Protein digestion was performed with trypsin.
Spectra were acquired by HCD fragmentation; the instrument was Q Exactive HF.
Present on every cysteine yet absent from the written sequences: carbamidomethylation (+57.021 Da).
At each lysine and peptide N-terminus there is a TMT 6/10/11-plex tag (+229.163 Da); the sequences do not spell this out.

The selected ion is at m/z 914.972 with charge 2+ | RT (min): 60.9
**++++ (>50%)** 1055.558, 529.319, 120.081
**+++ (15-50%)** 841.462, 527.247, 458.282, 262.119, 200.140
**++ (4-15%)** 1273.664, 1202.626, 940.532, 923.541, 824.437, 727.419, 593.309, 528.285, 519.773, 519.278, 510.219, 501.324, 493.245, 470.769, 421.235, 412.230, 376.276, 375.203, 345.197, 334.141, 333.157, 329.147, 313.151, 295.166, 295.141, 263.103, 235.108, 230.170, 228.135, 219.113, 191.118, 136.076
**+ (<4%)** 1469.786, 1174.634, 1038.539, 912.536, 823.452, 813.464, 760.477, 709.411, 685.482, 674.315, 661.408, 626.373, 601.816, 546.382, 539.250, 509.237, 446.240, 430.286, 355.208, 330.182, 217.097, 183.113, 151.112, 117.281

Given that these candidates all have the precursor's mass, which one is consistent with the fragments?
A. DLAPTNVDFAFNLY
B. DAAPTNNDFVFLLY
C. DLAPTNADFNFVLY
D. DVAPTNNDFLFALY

Answer: A (DLAPTNVDFAFNLY). How many b and y ions does each candidate match? 11 for A, 2 for B, 7 for C and 2 for D.

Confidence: 99%
Fragment matches:
mz,ion
120.081,imm. F
136.076,imm. Y
191.118,internal-FA-CO
200.140,internal-NL-CO
219.113,internal-FA
228.135,internal-NL
230.170,tag ion
235.108,internal-DF-CO
262.119,internal-FN
263.103,internal-DF
295.141,internal-PTN-H2O
295.166,y2+
313.151,internal-PTN
329.147,internal-NVD
333.157,internal-AFN
334.141,internal-DFA
345.197,b1+
375.203,internal-FNL
430.286,a2+
446.240,internal-AFNL
458.282,b2+
501.324,a3+
527.247,internal-PTNVD
529.319,b3+
539.250,y4-NH3+
626.373,b4+
674.315,internal-PTNVDF
709.411,b5-H2O+
727.419,b5+
813.464,a6+
823.452,b6-H2O+
824.437,b6-NH3+
841.462,b6+
912.536,a7+
940.532,b7+
1038.539,b8-NH3+
1055.558,b8+
1174.634,a9+
1202.626,b9+
1273.664,b10+